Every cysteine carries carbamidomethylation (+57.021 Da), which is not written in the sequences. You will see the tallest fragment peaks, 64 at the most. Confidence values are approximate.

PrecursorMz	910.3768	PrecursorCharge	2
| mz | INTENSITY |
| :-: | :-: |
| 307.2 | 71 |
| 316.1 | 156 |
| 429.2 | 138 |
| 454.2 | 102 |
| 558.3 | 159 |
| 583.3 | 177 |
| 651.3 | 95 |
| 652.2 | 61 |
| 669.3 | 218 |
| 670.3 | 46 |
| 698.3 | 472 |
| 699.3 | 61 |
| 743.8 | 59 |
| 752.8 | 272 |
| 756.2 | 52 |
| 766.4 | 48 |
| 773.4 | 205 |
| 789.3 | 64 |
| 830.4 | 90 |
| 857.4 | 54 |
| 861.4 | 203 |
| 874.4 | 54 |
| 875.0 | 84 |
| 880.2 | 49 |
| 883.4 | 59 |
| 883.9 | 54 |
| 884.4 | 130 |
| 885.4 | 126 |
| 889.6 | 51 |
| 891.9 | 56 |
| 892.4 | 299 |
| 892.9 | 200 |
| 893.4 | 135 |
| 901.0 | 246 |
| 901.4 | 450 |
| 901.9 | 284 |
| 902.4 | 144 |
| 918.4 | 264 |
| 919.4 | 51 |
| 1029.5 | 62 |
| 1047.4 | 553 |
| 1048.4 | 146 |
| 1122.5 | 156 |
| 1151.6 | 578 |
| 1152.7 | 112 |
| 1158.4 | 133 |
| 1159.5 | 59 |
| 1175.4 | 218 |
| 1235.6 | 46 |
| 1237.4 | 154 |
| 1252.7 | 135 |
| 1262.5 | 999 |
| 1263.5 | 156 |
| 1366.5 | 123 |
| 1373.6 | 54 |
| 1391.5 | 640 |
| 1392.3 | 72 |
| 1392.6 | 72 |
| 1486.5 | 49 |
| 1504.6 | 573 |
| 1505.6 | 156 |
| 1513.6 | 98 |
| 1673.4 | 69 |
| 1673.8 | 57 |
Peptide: WEIESQEGYDEFCK (0.99)
Elemental formula: C80H110N18O29S
Theoretical neutral mass: 1818.7407 Da
Precursor error: -0.9 ppm
Explained intensity: 68%
Cleavages seen: 12 of 13
Observed mass: 1818.739 Da
Assigned peaks: 1262.5 [y10+], 1391.5 [y11+], 1504.6 [y12+], 1047.4 [y8+], 698.3 [y5+], 901.4 [p-H2O++], 752.8 [y12++], 918.4 [y7+], 1175.4 [y9+], 773.4 [b6+], 861.4 [y6+], 583.3 [y4+], 558.3 [b4+], 316.1 [b2+], 1122.5 [b9+], 1263.5 [y10+ M+1], 1505.6 [y12+ M+1], 1237.4 [b10+], 1048.4 [y8+ M+1], 429.2 [b3+], 1158.4 [y9-NH3+], 884.4 [b7-H2O+], 1366.5 [b11+], 454.2 [y3+], 1513.6 [b12+], 307.2 [y2+], 1029.5 [y8-H2O+], 699.3 [y5+ M+1], 743.8 [y12-H2O++], 1159.5 [y9-NH3+ M+1], 1673.8 [b13+], 874.4 [a7+], 1373.6 [y11-H2O+], 756.2 [b6-NH3+], 919.4 [y7+ M+1], 1486.5 [y12-H2O+]

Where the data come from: Protease for the digest: trypsin. Fragments were measured at unit resolution, so match them within 0.5 m/z.